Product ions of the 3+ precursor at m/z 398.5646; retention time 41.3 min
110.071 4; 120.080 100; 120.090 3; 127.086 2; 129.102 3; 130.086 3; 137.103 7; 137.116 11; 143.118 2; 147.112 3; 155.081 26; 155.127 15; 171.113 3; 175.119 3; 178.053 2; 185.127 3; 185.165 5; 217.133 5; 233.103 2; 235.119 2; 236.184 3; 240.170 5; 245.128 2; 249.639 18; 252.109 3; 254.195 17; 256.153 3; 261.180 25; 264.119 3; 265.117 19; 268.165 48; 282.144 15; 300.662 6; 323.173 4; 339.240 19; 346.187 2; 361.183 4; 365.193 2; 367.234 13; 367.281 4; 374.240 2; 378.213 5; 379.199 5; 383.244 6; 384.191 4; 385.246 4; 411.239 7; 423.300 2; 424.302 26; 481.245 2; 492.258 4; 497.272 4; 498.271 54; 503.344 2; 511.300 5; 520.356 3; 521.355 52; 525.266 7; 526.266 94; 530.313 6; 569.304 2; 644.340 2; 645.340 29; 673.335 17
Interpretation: DR(+10)PFFPGLVK(+8)
Conf.: near certain
Modifications: a heavy SILAC label on R2 and a heavy SILAC label on K10
Formula: C45[13C]12H86N8[15N]6O13
Calculated mass: 1192.6723 Da
Precursor mass error: -0.3 ppm
Cleavages seen: 8 of 9
Neutral mass: 1192.672 Da
Matched peaks:
110.071 4 ?; 120.080 100 immonium F; 120.090 3 ?; 127.086 2 int PG-CO; 129.102 3 ?; 130.086 3 ?; 137.103 7 ?; 137.116 11 y1-H2O; 143.118 2 int GL-CO; 147.112 3 ?; 155.081 26 int PG; 155.127 15 y1; 171.113 3 int GL; 175.119 3 ?; 178.053 2 ?; 185.127 3 ?; 185.165 5 ?; 217.133 5 int PF-CO; 233.103 2 ?; 235.119 2 ?; 236.184 3 y2-H2O; 240.170 5 ?; 245.128 2 int PF; 249.639 18 ?; 252.109 3 ?; 254.195 17 y2; 256.153 3 ?; 261.180 25 y5²⁺; 264.119 3 ?; 265.117 19 b2-NH3; 268.165 48 int PGL; 282.144 15 b2; 300.662 6 ?; 323.173 4 ?; 339.240 19 ?; 346.187 2 ?; 361.183 4 b3-H2O; 365.193 2 ?; 367.234 13 int PGLV; 367.281 4 y3; 374.240 2 ?; 378.213 5 ?; 379.199 5 b3; 383.244 6 ?; 384.191 4 ?; 385.246 4 ?; 411.239 7 int R(+10)PF; 423.300 2 ?; 424.302 26 y4; 481.245 2 ?; 492.258 4 ?; 497.272 4 ?; 498.271 54 a4; 503.344 2 ?; 511.300 5 ?; 520.356 3 ?; 521.355 52 y5; 525.266 7 ?; 526.266 94 b4; 530.313 6 ?; 569.304 2 ?; 644.340 2 ?; 645.340 29 a5; 673.335 17 b5

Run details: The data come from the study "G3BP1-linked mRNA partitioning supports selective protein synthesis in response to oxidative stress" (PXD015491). The material is from Homo sapiens. The sample: strain: PC-3; material: cells; extract: streptavidin pull-down of APEX-biotinylated proteins; silac mix: light empty-vector APEX control and heavy APEX-G3BP1. Digestion enzyme: trypsin. Spectra from Orbitrap Fusion Lumos, fragmentation method HCD.